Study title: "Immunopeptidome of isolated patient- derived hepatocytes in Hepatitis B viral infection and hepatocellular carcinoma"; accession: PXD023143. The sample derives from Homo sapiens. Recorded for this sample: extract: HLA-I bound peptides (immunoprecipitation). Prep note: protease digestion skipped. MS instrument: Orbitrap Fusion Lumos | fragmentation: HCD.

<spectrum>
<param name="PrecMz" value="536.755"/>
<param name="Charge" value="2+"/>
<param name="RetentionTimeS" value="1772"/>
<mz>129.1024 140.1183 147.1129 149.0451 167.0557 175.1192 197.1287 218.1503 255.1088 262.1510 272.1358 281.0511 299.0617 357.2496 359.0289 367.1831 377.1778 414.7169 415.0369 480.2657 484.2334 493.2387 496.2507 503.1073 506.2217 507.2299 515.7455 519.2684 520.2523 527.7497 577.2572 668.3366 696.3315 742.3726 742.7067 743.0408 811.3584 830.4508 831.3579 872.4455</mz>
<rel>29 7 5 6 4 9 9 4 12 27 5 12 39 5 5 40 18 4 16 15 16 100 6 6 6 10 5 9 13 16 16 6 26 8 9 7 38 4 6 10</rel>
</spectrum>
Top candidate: (-17.03)-QIDRAEDRS, high, 99%
Formula: C42H69N15O18
Intensity explained: 39%
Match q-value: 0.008
Protein match: Carbamoyl-phosphate synthase [ammonia], mitochondrial (CPS1, P31327)
Location: 1082-1090
Measured neutral mass: 1071.495 Da
Order not fixed by the main ion series: Q1-D3
Fragment annotation: 197.1287 = a2 | 262.1510 = y2 | 367.1831 = y6²⁺ | 377.1778 = y3 | 484.2334 = b8²⁺ | 496.2507 = b4 | 506.2217 = y4 | 527.7497 = p-H2O²⁺ | 577.2572 = y5 | 668.3366 = a6 | 696.3315 = b6 | 811.3584 = b7 | 831.3579 = y7-NH3